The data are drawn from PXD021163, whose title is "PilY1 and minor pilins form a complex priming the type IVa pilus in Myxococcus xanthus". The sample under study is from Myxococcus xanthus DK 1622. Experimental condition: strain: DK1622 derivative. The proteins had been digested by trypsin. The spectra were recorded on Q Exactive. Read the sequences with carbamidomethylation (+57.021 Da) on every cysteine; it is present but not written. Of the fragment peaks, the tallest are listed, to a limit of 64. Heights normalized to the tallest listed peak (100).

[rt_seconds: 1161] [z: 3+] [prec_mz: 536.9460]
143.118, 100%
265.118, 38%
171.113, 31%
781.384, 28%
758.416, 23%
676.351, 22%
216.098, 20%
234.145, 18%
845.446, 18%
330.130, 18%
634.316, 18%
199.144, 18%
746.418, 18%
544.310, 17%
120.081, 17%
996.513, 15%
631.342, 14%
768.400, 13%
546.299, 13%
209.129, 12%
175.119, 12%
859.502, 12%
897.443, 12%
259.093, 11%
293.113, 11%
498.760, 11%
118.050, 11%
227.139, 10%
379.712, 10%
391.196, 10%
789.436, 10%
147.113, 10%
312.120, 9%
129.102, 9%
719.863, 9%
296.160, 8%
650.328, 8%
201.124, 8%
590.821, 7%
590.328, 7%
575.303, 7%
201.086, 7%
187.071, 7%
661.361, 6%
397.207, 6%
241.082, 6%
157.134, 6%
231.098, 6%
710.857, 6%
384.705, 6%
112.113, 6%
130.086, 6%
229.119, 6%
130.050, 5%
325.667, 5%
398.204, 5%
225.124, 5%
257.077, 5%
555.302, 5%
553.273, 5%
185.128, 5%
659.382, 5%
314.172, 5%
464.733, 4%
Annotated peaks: y1 = 147.113; y2 = 234.145; y5 = 544.310; y6 = 631.342; y7 = 768.400; y7 2+ = 384.705; y8 = 897.443; y9 = 996.513; y9 2+ = 498.760; y10 2+ = 555.302; y11 2+ = 590.821; y13 2+ = 719.863; b2 = 171.113; y1-H2O = 129.102; y1-NH3 = 130.086; y10-H2O 2+ = 546.299; y13-H2O 2+ = 710.857; a2 = 143.118; int. EAI-H2O = 296.160; int. EEA-H2O = 312.120; int. EAI = 314.172; int. EEA = 330.130; int. SPNV = 398.204
Rank 1: AVEEAIVEHSPNVSK
Estimated confidence: 99%
Modifications: none | Chemical formula: C69H113N19O25 | Monoisotopic mass: 1607.8155 Da | Backbone bonds with an ion: 10 of 14 | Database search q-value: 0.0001 | Protein: MotA/TolQ/ExbB proton channel family protein (MXAN_3003, Q1D811) | Protein positions: 135-149 | Protein's organism: Myxococcus xanthus | Measured neutral mass: 1607.816 Da | Order not shown by the fragments: A1-V2, P11-V13